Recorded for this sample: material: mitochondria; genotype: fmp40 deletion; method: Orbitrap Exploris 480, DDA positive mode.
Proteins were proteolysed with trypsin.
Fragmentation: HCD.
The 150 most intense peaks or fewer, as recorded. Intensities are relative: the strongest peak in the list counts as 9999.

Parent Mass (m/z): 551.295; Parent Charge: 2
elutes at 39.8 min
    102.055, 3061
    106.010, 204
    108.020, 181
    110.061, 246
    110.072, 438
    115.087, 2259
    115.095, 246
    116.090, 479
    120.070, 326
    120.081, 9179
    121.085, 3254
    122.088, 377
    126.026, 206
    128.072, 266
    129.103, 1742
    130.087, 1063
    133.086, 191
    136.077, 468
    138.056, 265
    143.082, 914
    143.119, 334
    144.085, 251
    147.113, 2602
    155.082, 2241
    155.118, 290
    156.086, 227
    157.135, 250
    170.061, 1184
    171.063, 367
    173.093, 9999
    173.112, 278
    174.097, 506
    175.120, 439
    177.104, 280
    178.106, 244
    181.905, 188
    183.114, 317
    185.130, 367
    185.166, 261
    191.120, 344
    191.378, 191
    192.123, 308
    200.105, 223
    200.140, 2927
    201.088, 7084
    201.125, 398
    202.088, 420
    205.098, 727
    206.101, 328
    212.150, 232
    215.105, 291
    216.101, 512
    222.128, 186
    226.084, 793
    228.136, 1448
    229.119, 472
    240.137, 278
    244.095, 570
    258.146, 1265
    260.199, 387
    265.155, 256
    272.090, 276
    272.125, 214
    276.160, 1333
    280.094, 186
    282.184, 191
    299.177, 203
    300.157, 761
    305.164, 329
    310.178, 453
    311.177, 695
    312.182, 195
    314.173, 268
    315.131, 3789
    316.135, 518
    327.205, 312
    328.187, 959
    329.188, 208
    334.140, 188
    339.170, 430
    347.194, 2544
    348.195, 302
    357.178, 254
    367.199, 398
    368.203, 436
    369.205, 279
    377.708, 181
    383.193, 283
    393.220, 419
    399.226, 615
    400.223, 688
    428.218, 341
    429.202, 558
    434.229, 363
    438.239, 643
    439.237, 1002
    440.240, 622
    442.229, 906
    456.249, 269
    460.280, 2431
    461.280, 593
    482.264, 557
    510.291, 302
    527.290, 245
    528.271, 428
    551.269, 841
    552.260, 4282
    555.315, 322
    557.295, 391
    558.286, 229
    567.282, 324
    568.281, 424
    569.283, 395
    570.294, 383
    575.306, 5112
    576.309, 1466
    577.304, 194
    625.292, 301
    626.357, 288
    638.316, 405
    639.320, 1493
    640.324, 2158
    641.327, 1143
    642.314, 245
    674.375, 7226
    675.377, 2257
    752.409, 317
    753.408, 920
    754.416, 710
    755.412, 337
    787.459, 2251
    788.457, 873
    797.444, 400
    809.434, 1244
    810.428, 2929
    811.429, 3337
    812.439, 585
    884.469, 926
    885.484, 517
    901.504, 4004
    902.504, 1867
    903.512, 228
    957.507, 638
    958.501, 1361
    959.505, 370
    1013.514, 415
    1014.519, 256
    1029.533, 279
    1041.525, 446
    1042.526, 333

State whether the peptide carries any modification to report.
No, none to report.

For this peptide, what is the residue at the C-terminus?
Lysine, written K.

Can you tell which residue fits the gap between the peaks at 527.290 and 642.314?
Gap: 115.024 | Match: aspartate (D) | Residue mass: 115.027

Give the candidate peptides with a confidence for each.
AENLVDLAEK (99%)

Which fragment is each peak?
ion	m/z
imm E	102.055
y1-H2O	129.103
y1-NH3	130.087
y1	147.113
int. LA-CO	157.135
a2	173.093
a2 isotope	174.097
int. LA	185.130
int. NL-CO	200.140
b2	201.088
int. DL-CO	201.125
int. VD	215.105
int. EN-CO	216.101
int. EN-H2O	226.084
int. NL	228.136
int. DL	229.119
int. EN	244.095
y2-H2O	258.146
y2	276.160
int. DLA	300.157
int. LAE	314.173
b3	315.131
b3 isotope	316.135
int. NLV	327.205
int. LVD	328.187
int. LVD isotope	329.188
int. ENL-H2O	339.170
y3	347.194
y3 isotope	348.195
int. ENL	357.178
int. VDLA	399.226
a4	400.223
b4	428.218
int. DLAE	429.202
int. NLVD	442.229
int. ENLV	456.249
y4	460.280
y4 isotope	461.280
b5	527.290
y5-H2O	557.295
y5	575.306
y5 isotope	576.309
b6-NH3	625.292
b6	642.314
y6	674.375
y6 isotope	675.377
y7	787.459
y7 isotope	788.457
y8-NH3	884.469
y8	901.504
y8 isotope	902.504
y8 2nd isotope	903.512
y9-NH3	1013.514
y9-NH3 isotope	1014.519